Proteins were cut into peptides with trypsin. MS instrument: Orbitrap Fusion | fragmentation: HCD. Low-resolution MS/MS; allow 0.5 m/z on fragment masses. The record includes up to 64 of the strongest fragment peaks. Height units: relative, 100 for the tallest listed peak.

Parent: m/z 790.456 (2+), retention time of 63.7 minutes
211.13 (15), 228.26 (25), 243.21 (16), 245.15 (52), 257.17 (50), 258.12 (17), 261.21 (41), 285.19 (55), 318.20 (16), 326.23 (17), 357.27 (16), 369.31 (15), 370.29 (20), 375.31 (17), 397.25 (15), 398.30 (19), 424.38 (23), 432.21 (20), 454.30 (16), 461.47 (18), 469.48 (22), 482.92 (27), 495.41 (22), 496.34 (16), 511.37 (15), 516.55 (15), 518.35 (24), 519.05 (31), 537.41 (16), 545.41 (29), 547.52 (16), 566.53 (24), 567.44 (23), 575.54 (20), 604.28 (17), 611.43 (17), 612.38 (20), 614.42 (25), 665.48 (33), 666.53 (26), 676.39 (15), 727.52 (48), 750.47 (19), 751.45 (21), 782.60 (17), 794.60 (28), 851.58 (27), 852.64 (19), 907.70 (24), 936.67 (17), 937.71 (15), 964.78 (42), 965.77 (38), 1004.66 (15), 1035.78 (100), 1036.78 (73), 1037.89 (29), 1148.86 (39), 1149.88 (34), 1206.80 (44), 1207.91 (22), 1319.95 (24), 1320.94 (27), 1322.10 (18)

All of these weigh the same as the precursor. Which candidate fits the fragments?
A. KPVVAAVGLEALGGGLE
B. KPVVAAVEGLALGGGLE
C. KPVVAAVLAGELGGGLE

Answer: B, KPVVAAVEGLALGGGLE. Matched b and y ion counts: 15 for A, 18 for B and 13 for C.

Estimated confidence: secure
Peak annotations:
243.21 → y2-H2O
261.21 → y2
318.20 → y3
357.27 → y4-H2O
375.31 → y4
424.38 → b4
432.21 → y5
495.41 → b5
545.41 → y6
566.53 → b6
665.48 → b7
794.60 → b8
851.58 → b9
852.64 → b9 13C
964.78 → b10
1035.78 → b11
1036.78 → b11 13C
1148.86 → b12
1149.88 → b12 13C
1319.95 → b15